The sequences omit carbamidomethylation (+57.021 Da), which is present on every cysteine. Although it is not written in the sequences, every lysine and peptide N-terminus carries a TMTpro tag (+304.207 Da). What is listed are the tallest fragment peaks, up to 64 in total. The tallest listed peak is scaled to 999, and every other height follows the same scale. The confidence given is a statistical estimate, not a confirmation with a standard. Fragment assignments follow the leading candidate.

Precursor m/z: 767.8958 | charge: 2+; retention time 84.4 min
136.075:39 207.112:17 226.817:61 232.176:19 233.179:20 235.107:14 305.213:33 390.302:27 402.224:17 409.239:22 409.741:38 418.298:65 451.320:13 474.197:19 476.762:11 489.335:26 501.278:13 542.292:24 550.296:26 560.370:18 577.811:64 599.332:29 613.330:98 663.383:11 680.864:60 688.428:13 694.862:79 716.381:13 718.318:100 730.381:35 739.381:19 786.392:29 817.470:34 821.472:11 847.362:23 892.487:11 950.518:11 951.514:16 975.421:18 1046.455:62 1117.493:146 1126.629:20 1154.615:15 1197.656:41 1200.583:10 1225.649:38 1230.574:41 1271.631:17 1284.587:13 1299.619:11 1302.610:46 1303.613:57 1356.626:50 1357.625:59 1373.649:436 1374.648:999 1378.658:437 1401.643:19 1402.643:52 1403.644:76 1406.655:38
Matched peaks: no ion series assigned
ID: none found
Precursor neutral mass: 1533.777 Da

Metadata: Protease used: trypsin. Spectra were acquired on Orbitrap Fusion Lumos.